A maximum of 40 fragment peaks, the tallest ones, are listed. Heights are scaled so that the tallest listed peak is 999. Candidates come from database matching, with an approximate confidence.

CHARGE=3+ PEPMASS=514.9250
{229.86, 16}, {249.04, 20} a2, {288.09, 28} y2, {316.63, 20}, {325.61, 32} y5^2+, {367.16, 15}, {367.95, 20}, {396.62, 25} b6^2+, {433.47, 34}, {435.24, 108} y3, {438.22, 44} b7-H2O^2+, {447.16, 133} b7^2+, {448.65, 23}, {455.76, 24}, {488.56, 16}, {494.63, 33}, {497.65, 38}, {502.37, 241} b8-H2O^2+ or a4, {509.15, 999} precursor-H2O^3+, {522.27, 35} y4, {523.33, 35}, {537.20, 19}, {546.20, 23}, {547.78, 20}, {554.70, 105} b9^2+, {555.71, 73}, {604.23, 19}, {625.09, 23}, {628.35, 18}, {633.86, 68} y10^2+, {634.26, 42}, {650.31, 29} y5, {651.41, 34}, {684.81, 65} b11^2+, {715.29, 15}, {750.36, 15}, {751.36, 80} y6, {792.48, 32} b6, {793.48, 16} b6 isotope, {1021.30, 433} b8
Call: LYRPFDTQSFLR
Estimated confidence: 99%
PTMs: none
Monoisotopic mass: 1541.7991 Da
Precursor error: -29.7 ppm
Matched intensity: 81%
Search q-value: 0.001
From protein: Pyruvate:ferredoxin oxidoreductase (nifJ, K0NT64)
Position in protein: 304-315
Organism: Desulfobacula toluolica

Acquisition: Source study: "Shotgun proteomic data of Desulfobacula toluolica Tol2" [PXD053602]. The sample derives from Desulfobacula toluolica Tol2. Sample details: strain: Tol2; material: cells. Enzyme: trypsin. Analysis was carried out on Bruker Daltonics amaZon series. MS2 resolution: low (0.5 m/z tolerance).